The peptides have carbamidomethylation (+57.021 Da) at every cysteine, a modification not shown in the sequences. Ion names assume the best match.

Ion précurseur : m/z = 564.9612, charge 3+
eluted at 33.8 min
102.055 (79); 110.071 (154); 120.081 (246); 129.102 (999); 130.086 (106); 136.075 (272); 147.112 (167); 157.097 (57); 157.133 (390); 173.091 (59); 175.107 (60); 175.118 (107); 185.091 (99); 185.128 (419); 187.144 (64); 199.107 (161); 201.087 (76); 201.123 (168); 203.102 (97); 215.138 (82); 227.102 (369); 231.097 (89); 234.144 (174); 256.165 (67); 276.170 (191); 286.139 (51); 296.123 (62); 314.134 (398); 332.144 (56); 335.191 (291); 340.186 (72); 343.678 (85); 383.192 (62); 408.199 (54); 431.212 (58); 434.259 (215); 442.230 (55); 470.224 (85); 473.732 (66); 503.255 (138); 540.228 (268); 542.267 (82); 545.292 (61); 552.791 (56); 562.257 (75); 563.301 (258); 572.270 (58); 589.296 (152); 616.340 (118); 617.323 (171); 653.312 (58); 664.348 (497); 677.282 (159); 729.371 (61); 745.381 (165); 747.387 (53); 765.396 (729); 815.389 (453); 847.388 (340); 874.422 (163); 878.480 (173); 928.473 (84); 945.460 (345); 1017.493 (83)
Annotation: Imm-E at 102.055, Imm-F at 120.081, y1-H2O at 129.102, y1-NH3 at 130.086, y1 at 147.112, y2 at 234.144, b2 at 276.170, PES-H2O internal at 296.123, PES internal at 314.134, TTE internal at 332.144, y3 at 335.191, PEI internal at 340.186, b6++ at 343.678, b7++ at 408.199, TTEV internal at 431.212, y4 at 434.259, KPES internal at 442.230, PESPE internal at 540.228, y5-H2O at 545.292, y10++ at 552.791, y5 at 563.301, b5-NH3 at 572.270, b5 at 589.296, PESPEI internal at 653.312, y6 at 664.348, y7-H2O at 747.387, y7 at 765.396, b7 at 815.389, y8 at 878.480, b8 at 928.473
First choice: FKPESPEITTEVTSK 0.99
Monoisotopic mass: 1691.8618 Da; Intensity explained: 56%; Cleavages seen: 11 of 14; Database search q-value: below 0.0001; Protein match: Protein disulfide-isomerase (LOC116295368, A0A6P8I2E5); Position in protein: 324-338
Probable co-eluting peptide: IAVGIDNESGR, charge 2, m/z 565.79; its peaks: y1 at 175.118, b2 at 185.128, y5 at 562.257, y6 at 677.282, y8 at 847.388, y10 at 1017.493

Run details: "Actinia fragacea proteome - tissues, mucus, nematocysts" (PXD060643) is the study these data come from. The sample was obtained from Actinia fragacea. Experimental condition: material: nematocysts; extract: SDT buffer protein extract, trypsin digest. Protein cleavage by trypsin. These spectra were measured on Q Exactive HF.